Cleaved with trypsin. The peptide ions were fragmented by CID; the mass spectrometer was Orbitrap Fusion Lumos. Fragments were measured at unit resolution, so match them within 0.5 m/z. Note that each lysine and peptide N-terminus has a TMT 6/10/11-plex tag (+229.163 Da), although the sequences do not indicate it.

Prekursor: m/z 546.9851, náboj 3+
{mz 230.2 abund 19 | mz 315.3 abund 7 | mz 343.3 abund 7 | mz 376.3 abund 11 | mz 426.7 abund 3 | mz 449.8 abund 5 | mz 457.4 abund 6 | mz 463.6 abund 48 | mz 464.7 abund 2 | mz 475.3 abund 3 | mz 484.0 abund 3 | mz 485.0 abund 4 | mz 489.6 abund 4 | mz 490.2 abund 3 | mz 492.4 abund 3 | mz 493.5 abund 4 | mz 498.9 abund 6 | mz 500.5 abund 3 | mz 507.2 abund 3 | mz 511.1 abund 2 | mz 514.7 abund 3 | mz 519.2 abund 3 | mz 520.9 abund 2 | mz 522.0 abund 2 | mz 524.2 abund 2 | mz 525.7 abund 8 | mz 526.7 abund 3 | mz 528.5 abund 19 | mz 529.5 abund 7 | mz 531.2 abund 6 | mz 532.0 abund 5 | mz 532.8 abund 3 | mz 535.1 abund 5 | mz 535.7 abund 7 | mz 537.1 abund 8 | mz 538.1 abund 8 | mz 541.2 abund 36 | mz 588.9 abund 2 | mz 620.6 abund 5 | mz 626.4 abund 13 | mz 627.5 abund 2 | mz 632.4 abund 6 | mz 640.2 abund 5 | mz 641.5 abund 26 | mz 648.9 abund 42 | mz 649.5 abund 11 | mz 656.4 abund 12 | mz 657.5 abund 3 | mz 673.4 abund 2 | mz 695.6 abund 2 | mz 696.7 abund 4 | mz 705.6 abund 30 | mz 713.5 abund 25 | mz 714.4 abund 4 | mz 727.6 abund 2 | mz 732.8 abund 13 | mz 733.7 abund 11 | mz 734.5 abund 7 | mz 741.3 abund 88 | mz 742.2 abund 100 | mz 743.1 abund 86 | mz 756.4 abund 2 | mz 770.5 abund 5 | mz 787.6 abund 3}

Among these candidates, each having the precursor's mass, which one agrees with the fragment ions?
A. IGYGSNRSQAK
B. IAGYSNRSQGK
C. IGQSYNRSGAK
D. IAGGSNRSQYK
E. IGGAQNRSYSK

The answer is E. For the b and y ions, the match counts are 7 for A, 4 for B, 6 for C, 5 for D and 15 for E.

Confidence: high, 99%
Labelled peaks: 315.3 (a1); 343.3 (b1); 376.3 (y1); 457.4 (b3); 463.6 (b7^2+); 492.4 (y6^2+); 528.5 (b4); 529.5 (b4 13C); 541.2 (precursor-H2O^3+); 626.4 (y3); 627.5 (y3 13C); 632.4 (b10^2+); 648.9 (y10^2+); 656.4 (b5); 657.5 (b5 13C); 713.5 (y4); 714.4 (y4 13C); 770.5 (b6)